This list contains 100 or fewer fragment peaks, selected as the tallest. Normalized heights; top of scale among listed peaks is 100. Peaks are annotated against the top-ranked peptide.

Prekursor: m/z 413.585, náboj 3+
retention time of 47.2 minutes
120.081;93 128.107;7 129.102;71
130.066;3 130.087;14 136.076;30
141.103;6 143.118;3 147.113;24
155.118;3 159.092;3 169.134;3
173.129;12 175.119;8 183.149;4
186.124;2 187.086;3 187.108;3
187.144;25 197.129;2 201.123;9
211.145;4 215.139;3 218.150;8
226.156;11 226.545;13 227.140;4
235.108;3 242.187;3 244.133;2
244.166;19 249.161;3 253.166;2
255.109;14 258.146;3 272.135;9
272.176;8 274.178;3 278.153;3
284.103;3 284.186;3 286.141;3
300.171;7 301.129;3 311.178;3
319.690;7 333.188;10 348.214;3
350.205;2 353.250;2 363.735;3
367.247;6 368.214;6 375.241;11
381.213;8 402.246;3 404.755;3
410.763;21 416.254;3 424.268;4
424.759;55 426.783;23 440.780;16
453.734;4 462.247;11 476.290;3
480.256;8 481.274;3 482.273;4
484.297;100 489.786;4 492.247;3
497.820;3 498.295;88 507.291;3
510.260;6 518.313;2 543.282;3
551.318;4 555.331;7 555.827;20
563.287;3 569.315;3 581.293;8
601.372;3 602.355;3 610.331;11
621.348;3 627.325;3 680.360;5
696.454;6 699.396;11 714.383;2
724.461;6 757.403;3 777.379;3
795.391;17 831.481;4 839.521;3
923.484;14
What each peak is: y1 +K = 147.11; y2 +P = 244.17; y5 +PLF = 601.37; y9³⁺ = 375.24; b2 +DR = 272.14; b4 +PI = 482.27; b5²⁺ +R = 319.69; b6²⁺ +P = 368.21; b7²⁺ +L = 424.76; b8²⁺ +F = 498.30; y1-H2O = 129.10; y1-NH3 = 130.09; y2-H2O = 226.16; y2-NH3 = 227.14; b2-NH3 = 255.11; b5-NH3 = 621.35; b5-NH3²⁺ = 311.18; b7-NH3 = 831.48; b8-NH3²⁺ = 489.79; int RPI = 367.25; Imm-F = 120.08
Matches: {"DRPIRPLFPK": "firm"}
PTMs: none
Formula: C58H95N17O13
Share of listed intensity explained: 44%
Backbone bonds with an ion: 8 of 9
From protein: Polyribonucleotide nucleotidyltransferase (pnp, H9U9Z9)
Species: Fervidobacterium pennivorans
Precursor neutral mass: 1237.733 Da

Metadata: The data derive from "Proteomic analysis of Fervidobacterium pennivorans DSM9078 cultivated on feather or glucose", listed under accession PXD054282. Sample from Fervidobacterium pennivorans DSM 9078. Sample conditions: strain: DSM 9078; genome: CP003260. Proteolysis was carried out with trypsin. The spectra were recorded on Orbitrap Exploris 480.